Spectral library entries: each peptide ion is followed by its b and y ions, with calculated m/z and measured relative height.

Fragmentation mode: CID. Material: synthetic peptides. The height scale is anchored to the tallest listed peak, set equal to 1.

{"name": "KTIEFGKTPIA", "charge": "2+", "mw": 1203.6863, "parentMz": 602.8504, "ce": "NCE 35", "x": [203.1390, 230.1499, 300.1918, 343.2340, 401.2395, 453.2582, 472.2766, 488.2791, 501.7846, 529.3344, 558.3266, 586.3559, 619.3450, 676.3665, 733.4243, 804.4614, 862.4669, 905.5091, 975.5510, 1002.5618, 1076.5986], "I": [0.04, 0.03, 0.26, 0.05, 0.15, 0.01, 0.16, 0.03, 0.05, 0.05, 1.00, 0.19, 0.15, 0.08, 0.26, 0.26, 0.13, 0.25, 0.17, 0.02, 0.25], "ion": ["y2", "b2", "y3", "b3", "y4", "b8^2", "b4", "y9^2", "b9^2", "y5", "b10^2", "y6", "b5", "b6", "y7", "b7", "y8", "b8", "y9", "b9", "y10"]}

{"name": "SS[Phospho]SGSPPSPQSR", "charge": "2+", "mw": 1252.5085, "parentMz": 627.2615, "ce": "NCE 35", "x": [255.0377, 262.1510, 342.0697, 384.7036, 399.0912, 486.1232, 487.2623, 500.2463, 574.2944, 583.1760, 671.3471, 767.2607, 768.3999, 855.4319, 912.4534, 999.4854], "I": [0.01, 0.02, 0.02, 0.25, 0.01, 0.19, 0.21, 0.02, 0.04, 0.01, 0.05, 0.03, 1.00, 0.02, 0.02, 0.01], "ion": ["b2", "y2", "b3", "y7^2", "b4", "b5", "y4", "y10^2", "y5", "b6", "y6", "b8", "y7", "y8", "y9", "y10"]}

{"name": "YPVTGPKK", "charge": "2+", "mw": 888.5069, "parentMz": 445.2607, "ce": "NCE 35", "x": [147.1128, 261.1234, 315.2027, 360.1918, 363.7291, 372.2605, 429.2820, 461.2395, 518.2609, 530.3297, 629.3981, 726.4509, 743.4086], "I": [0.07, 0.25, 0.11, 0.10, 1.00, 0.05, 0.24, 0.05, 0.03, 0.32, 0.60, 0.32, 0.33], "ion": ["y1", "b2", "y6^2", "b3", "y7^2", "y3", "y4", "b4", "b5", "y5", "y6", "y7", "b7"]}

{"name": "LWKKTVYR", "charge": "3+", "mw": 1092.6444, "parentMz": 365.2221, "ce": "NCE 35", "x": [175.1190, 219.1290, 269.6528, 278.6839, 300.1707, 329.2078, 333.7003, 338.1823, 397.7478, 428.2656, 437.2507, 490.7874, 538.2984, 556.3606, 666.3933], "I": [0.07, 0.02, 0.05, 0.17, 0.19, 0.10, 0.05, 0.31, 0.81, 0.02, 0.21, 1.00, 0.14, 0.14, 0.12], "ion": ["y1", "y3^2", "y4^2", "b4^2", "b2", "b5^2", "y5^2", "y2", "y6^2", "b3", "y3", "y7^2", "y4", "b4", "y5"]}

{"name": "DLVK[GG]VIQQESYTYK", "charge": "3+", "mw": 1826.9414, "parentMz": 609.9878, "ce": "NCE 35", "x": [229.1183, 285.6659, 287.6472, 310.1761, 328.1867, 331.1632, 335.2001, 391.7422, 395.6845, 411.2238, 455.7715, 459.7138, 519.8007, 523.7431, 570.3246, 574.2871, 580.2852, 584.3220, 627.8381, 629.8193, 661.3192, 669.3930, 709.3698, 750.8883, 759.8936, 782.4771, 790.3618, 800.4225, 841.4252, 856.9645, 910.5356, 918.4203, 1038.5942, 1046.4789], "I": [0.31, 0.02, 0.03, 0.04, 0.16, 0.03, 0.01, 0.02, 0.02, 0.05, 0.09, 0.13, 0.10, 0.29, 0.14, 0.08, 0.39, 0.27, 0.03, 0.25, 0.14, 0.12, 0.03, 0.86, 0.06, 0.12, 0.13, 1.00, 0.04, 0.01, 0.04, 0.12, 0.01, 0.03], "ion": ["b2", "b4^2", "y4^2", "y2", "b3", "y5^2", "b5^2", "b6^2", "y6^2", "y3", "b7^2", "y7^2", "b8^2", "y8^2", "b4", "y4", "y9^2", "b9^2", "b10^2", "y10^2", "y5", "b5", "b11^2", "y11^2", "b12^2", "b6", "y6", "y12^2", "b13^2", "y13^2", "b7", "y7", "b8", "y8"]}

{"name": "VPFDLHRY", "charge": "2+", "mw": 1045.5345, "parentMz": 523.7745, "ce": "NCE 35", "x": [182.0812, 197.1284, 294.6663, 338.1823, 344.1969, 425.7140, 433.2376, 459.2238, 474.2403, 475.2412, 572.3079, 588.3253, 703.3522, 709.3668, 850.4206, 865.4679, 947.4734], "I": [0.05, 0.04, 0.01, 0.06, 0.02, 0.17, 0.55, 0.06, 1.00, 0.37, 0.02, 0.09, 0.11, 0.04, 0.17, 0.01, 0.03], "ion": ["y1", "b2", "y4^2", "y2", "b3", "y6^2", "b7^2", "b4", "y7^2", "y3", "b5", "y4", "y5", "b6", "y6", "b7", "y7"]}

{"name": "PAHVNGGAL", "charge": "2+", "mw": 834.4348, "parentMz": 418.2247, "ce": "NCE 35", "x": [132.1019, 203.1390, 260.1605, 288.6481, 306.1561, 317.1819, 352.6774, 369.6983, 405.2245, 431.2249, 519.2674, 530.2933, 576.2889, 633.3104, 704.3475], "I": [0.22, 0.15, 0.04, 0.01, 0.08, 0.13, 0.56, 0.03, 0.35, 0.18, 0.20, 0.07, 0.06, 0.21, 1.00], "ion": ["y1", "y2", "y3", "b6^2", "b3", "y4", "b8^2", "y8^2", "b4", "y5", "b5", "y6", "b6", "b7", "b8"]}

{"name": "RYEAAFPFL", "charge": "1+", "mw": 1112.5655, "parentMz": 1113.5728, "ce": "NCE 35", "x": [320.1717, 376.2231, 449.2143, 520.2514, 523.2915, 591.2885, 738.3569, 794.4083, 835.4097, 957.4716, 982.4781], "I": [0.07, 0.23, 0.88, 0.29, 0.13, 0.59, 1.00, 0.03, 0.13, 0.04, 0.74], "ion": ["b2", "y3", "b3", "b4", "y4", "b5", "b6", "y7", "b7", "y8", "b8"]}

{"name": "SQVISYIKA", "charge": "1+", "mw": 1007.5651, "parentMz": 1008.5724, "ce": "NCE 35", "x": [315.1663, 331.2340, 428.2504, 494.2973, 515.2824, 581.3293, 678.3457, 694.4134, 791.4298, 793.4818, 919.5247, 921.5404], "I": [0.13, 0.03, 0.17, 0.12, 0.08, 0.47, 0.90, 0.23, 1.00, 0.17, 0.03, 0.02], "ion": ["b3", "y3", "b4", "y4", "b5", "y5", "b6", "y6", "b7", "y7", "b8", "y8"]}